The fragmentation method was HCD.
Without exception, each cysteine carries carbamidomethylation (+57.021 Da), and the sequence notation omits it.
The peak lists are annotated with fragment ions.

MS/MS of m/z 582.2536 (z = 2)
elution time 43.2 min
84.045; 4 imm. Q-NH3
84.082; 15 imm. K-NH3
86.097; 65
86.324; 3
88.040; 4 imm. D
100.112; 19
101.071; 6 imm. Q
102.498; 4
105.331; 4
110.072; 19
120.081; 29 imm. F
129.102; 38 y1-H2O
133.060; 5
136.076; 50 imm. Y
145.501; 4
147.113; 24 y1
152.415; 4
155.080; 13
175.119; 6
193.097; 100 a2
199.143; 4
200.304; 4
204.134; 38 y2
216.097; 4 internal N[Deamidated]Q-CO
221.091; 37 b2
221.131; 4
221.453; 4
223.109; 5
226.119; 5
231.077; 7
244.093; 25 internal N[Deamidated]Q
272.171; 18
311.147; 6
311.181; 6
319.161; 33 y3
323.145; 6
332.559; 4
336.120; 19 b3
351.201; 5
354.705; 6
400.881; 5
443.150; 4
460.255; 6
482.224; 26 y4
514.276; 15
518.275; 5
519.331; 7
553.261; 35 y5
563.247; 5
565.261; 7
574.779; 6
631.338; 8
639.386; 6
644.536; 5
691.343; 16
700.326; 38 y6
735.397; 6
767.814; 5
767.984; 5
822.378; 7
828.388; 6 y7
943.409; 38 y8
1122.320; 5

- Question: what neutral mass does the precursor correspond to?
  The m/z less the proton mass (1.00728), all multiplied by 2, is 1162.493 Da.

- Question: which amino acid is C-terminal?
  Lysine, symbol K.

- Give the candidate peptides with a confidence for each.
  GYN[Deamidated]QFAYDGK (confidence 99%)